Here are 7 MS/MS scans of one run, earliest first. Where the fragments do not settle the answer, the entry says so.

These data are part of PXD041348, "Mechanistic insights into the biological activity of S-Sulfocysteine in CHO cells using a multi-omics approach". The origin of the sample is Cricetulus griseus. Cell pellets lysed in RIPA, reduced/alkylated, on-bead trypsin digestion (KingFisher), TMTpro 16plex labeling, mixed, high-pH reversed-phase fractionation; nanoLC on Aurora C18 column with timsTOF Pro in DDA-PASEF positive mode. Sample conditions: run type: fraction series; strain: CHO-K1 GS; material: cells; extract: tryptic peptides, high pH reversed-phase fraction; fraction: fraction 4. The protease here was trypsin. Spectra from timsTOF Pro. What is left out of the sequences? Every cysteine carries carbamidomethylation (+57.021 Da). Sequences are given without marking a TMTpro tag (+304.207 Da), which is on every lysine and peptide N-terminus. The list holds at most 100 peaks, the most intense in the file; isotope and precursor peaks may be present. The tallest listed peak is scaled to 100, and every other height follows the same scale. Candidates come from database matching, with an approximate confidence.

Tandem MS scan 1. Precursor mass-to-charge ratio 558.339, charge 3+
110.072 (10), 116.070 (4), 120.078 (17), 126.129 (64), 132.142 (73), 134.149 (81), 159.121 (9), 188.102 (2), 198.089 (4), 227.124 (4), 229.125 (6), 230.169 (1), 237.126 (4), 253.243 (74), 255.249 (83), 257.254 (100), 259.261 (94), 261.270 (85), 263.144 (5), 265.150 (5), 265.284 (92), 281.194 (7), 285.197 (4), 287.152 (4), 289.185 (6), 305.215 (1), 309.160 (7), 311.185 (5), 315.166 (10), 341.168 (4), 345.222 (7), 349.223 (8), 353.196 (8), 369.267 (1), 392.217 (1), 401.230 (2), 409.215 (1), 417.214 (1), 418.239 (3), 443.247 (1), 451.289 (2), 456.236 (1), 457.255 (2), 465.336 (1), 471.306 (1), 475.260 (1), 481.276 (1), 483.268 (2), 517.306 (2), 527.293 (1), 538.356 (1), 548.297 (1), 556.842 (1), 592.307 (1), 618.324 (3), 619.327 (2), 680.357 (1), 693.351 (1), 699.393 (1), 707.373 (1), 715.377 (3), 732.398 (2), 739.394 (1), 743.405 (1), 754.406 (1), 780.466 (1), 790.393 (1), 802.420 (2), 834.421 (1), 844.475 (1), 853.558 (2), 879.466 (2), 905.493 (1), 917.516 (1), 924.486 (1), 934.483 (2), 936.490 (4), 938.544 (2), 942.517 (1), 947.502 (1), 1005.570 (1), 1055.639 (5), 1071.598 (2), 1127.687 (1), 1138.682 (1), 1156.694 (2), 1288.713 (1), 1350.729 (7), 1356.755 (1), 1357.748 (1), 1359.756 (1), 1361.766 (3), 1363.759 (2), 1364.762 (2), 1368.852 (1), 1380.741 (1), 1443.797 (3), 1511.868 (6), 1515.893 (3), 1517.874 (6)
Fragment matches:
y4: 418.239
y5 +V: 517.306
y7 +NT: 732.398
y8 +F: 879.466
y9 +G: 936.490
b3++ +KGF: 471.306
b4 +N: 1055.639
b5 +T: 1156.694
y7-NH3: 715.377
b5-H2O: 1138.682
tag ion: 305.215
tag reporter: 126.129
tag reporter: 132.142
tag reporter: 134.149
Rank 1: KGFNTVATAR
Probability: 0.90
Molecular formula: C62[13C]14H127N17[15N]4O20; Theoretical neutral mass: 1671.9917 Da

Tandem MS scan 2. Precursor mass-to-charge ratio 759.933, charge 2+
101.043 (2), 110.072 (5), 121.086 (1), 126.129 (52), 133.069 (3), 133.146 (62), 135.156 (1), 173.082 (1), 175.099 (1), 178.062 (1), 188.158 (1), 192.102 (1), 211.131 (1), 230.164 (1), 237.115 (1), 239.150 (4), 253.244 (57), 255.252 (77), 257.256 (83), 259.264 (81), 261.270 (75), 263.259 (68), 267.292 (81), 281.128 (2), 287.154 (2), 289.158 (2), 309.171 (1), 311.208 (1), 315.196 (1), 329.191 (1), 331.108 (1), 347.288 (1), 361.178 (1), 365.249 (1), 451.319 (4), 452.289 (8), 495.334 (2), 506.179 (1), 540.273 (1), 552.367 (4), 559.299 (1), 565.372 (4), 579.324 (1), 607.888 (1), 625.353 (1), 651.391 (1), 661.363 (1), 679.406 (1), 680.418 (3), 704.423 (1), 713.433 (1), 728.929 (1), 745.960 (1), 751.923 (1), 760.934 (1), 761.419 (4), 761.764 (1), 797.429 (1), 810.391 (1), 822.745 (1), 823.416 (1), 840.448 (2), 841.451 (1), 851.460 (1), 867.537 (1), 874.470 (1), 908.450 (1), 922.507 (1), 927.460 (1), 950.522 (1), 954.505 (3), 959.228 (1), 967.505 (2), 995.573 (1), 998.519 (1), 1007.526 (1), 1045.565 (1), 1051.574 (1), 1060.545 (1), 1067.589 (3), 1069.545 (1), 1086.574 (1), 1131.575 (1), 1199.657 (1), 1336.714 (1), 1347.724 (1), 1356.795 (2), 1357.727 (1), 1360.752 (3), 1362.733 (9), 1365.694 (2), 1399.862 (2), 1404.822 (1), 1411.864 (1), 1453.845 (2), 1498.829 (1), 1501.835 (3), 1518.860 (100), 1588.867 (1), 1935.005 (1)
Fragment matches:
y1 +K: 451.319
y2 +T: 552.367
y3 +Q: 680.418
y4 +C: 840.448
y5 +N: 954.505
y6 +L: 1067.589
b1 +F: 452.289
b2 +L: 565.372
b3 +N: 679.406
b5 +CQ: 967.505
y4-NH3: 823.416
precursor: 1518.860
tag reporter: 126.129
tag reporter: 133.146
tag reporter: 135.156
y4 M+1: 841.451
Rank 1: FLNCQTK
Probability: 0.90
Molecular formula: C55[13C]14H113N13[15N]4O18S; Theoretical neutral mass: 1517.8521 Da

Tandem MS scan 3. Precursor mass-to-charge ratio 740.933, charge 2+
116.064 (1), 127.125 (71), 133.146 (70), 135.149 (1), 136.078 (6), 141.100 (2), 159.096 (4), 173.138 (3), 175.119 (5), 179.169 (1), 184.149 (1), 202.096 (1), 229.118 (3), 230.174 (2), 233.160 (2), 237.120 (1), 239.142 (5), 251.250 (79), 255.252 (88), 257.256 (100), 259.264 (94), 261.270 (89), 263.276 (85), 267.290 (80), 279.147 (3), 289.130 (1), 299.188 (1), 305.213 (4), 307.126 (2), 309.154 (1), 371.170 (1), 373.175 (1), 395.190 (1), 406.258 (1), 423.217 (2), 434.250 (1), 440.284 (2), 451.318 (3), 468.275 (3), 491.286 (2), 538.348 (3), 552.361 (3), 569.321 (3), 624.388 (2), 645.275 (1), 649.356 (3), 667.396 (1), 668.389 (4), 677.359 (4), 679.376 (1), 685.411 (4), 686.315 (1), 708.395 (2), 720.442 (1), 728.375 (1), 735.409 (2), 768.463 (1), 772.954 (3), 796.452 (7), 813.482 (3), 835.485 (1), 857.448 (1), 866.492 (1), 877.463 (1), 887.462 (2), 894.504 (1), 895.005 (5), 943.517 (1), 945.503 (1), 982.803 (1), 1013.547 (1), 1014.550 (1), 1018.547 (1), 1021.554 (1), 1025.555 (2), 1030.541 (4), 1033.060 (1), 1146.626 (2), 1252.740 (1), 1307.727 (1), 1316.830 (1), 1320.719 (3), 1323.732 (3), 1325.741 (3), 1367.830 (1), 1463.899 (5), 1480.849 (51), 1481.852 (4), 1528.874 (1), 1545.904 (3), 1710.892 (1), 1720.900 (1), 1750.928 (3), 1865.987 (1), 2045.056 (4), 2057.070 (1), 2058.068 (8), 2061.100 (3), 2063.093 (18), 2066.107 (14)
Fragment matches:
y1 +K: 451.318
y2 +S: 538.348
y3 +F: 685.411
y4 +Q: 813.482
b1 +Y: 468.275
b2 +T: 569.321
b3 +V: 668.389
b4 +Q: 796.452
b5 +F: 943.517
b6 +S: 1030.541
y3-H2O: 667.396
a1: 440.284
precursor: 1480.849
immonium Y: 136.078
tag ion: 305.213
tag reporter: 127.125
tag reporter: 133.146
tag reporter: 135.149
precursor M+1: 1481.852
Rank 1: YTVQFSK
Probability: 0.90
Molecular formula: C57[13C]14H111N11[15N]4O18; Theoretical neutral mass: 1479.8583 Da

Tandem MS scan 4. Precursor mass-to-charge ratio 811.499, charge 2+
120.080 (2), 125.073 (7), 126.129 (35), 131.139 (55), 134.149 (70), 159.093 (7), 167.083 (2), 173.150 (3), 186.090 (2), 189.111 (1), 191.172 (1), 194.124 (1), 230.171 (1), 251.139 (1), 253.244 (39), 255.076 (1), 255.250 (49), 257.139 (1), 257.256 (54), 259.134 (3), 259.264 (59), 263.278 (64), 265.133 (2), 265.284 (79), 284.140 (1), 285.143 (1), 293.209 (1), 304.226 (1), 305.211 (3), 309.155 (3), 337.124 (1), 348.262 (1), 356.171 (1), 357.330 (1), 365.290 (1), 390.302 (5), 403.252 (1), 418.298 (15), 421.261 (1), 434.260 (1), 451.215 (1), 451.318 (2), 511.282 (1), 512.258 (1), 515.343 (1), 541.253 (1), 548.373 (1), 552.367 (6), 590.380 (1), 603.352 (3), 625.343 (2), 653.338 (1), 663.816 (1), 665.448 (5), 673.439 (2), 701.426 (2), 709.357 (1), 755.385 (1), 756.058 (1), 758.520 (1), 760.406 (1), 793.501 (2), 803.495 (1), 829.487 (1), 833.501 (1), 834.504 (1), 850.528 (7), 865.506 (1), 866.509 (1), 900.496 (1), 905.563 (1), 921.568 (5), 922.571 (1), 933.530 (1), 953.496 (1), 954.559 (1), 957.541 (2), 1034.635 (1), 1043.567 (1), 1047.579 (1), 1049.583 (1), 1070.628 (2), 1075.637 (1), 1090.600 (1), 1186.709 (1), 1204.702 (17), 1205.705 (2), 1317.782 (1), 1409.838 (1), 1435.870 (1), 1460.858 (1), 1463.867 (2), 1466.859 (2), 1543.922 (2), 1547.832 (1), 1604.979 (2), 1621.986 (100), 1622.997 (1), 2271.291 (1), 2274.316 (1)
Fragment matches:
y1 +K: 451.318
y2 +T: 552.367
y3 +L: 665.448
y4 +Q: 793.501
y5 +G: 850.528
y6 +A: 921.568
y8 +PW: 1204.702
b1 +L: 418.298
b2 +P: 515.343
b3 +W: 701.426
b5 +AG: 829.487
b6 +Q: 957.541
b7 +L: 1070.628
y5-NH3: 833.501
y7-NH3: 1090.600
a1: 390.302
a3: 673.439
precursor: 1621.986
immonium W: 159.093
tag ion: 305.211
tag reporter: 126.129
tag reporter: 131.139
tag reporter: 134.149
y5-NH3 M+1: 834.504
y6 M+1: 922.571
y8 M+1: 1205.705
precursor M+1: 1622.997
Rank 1: LPWAGQLTK
Probability: 0.90
Molecular formula: C64[13C]14H126N14[15N]4O18; Theoretical neutral mass: 1620.9849 Da

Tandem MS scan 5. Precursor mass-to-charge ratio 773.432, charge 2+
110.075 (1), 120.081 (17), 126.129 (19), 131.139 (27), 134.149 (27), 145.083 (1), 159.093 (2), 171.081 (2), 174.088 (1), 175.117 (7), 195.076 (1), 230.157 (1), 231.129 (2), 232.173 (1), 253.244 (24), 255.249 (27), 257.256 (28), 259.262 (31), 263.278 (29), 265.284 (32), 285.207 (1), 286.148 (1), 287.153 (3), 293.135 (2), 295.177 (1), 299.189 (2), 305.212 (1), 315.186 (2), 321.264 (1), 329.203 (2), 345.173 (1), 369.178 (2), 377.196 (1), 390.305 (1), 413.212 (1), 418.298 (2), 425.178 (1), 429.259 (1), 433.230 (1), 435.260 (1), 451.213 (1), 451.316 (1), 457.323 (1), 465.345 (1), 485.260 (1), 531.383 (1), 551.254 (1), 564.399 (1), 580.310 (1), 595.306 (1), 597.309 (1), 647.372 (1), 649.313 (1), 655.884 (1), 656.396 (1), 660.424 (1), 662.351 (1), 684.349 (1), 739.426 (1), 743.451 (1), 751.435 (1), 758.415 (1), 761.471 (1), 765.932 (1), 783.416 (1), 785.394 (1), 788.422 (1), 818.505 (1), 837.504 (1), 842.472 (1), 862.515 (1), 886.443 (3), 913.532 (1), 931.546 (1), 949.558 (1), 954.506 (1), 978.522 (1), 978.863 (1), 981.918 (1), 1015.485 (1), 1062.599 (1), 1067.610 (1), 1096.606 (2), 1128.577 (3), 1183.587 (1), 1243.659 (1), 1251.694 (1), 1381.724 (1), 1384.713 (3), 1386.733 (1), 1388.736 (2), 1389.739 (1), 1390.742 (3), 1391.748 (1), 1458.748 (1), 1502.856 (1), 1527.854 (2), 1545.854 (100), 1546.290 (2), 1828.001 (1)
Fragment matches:
y1 +R: 175.117
y4 +FFQ: 597.309
y5 +S: 684.349
y6 +T: 785.394
y7 +T: 886.443
y8 +E: 1015.485
y9 +L: 1128.577
b1 +I: 418.298
b2 +L: 531.383
b3 +E: 660.424
b4 +T: 761.471
b5 +T: 862.515
b6 +S: 949.558
y2-NH3: 286.148
b6-H2O: 931.546
a1: 390.305
precursor: 1545.854
immonium F: 120.081
tag ion: 305.212
tag reporter: 126.129
tag reporter: 131.139
tag reporter: 134.149
Rank 1: ILETTSFFQR
Probability: 0.90
Molecular formula: C65[13C]7H113N15[15N]2O20; Theoretical neutral mass: 1544.8523 Da

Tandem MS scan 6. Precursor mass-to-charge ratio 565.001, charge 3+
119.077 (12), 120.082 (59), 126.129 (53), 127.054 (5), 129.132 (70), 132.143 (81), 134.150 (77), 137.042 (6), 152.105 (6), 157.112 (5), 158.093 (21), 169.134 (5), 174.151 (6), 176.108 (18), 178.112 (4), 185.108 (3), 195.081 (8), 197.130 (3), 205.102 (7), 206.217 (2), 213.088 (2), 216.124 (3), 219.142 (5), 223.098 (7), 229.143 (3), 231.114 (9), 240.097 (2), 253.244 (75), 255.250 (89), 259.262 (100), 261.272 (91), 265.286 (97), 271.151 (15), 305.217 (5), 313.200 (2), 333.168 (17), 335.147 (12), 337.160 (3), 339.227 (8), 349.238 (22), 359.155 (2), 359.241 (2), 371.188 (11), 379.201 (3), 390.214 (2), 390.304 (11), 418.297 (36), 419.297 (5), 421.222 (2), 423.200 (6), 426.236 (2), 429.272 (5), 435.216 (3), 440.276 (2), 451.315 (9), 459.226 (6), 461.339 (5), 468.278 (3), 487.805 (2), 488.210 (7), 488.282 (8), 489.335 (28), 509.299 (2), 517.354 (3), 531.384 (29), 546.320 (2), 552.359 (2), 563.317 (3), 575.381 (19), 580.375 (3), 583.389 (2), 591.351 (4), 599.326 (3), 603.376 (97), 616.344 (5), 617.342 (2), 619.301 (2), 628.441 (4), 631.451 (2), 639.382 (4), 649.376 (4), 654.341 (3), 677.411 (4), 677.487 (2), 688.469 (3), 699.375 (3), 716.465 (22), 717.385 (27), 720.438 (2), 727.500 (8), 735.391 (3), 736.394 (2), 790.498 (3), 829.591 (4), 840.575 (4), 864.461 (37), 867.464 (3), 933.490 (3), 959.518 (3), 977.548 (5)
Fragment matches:
y3 +LAR: 359.241
y4 +E: 488.282
y5 +Q: 616.344
y6 +T: 717.385
y7 +F: 864.461
y8 +L: 977.548
b1 +L: 418.297
b2 +A: 489.335
b3 +N: 603.376
b4 +I: 716.465
y1-NH3: 158.093
y5-NH3: 599.326
y6-H2O: 699.375
y8-H2O: 959.518
a1: 390.304
a2: 461.339
a3: 575.381
a4: 688.469
int. TQE: 359.155
immonium F: 120.082
tag ion: 305.217
tag reporter: 126.129
tag reporter: 129.132
tag reporter: 132.143
tag reporter: 134.150
b1 M+1: 419.297
y5 M+1: 617.342
Rank 1: LANILFTQELAR
Probability: 0.99
Molecular formula: C71[13C]7H130N18[15N]2O21; Theoretical neutral mass: 1691.9895 Da

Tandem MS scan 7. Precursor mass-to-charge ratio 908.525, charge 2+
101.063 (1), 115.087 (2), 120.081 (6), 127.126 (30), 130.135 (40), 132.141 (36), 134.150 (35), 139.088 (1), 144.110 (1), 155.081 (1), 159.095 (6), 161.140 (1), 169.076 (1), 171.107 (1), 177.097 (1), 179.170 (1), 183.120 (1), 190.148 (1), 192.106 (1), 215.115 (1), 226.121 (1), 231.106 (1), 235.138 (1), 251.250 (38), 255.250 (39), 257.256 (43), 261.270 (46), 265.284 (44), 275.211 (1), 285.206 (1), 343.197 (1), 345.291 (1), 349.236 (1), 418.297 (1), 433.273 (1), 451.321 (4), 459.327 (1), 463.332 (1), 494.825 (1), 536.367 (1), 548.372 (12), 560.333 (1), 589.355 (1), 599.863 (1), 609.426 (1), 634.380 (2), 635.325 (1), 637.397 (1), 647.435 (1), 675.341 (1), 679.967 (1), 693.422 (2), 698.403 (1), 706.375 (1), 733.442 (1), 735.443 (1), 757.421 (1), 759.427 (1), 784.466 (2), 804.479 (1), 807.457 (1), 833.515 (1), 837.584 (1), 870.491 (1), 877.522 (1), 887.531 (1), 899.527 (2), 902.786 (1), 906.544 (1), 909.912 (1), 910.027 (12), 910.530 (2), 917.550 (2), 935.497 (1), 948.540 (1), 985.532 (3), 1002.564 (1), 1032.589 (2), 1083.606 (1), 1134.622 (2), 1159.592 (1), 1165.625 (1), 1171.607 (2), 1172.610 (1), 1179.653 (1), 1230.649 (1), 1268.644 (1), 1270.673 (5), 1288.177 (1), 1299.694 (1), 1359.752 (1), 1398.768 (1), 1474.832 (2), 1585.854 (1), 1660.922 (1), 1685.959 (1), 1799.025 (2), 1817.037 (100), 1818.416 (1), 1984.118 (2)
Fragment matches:
y1 +K: 451.321
y2 +W: 637.397
y3 +F: 784.466
y6 +ALD: 1083.606
y9 +TDV: 1398.768
b1 +I: 418.297
b3 +TD: 634.380
b4 +V: 733.442
b5 +A: 804.479
b6 +L: 917.550
b7 +D: 1032.589
b8 +F: 1179.653
precursor-H2O++: 899.527
immonium F: 120.081
tag reporter: 127.126
tag reporter: 130.135
tag reporter: 132.141
tag reporter: 134.150
Rank 1: ITDVALDFWK
Probability: 0.70
Lower-ranked matches: DTLRQNFWK (0.20)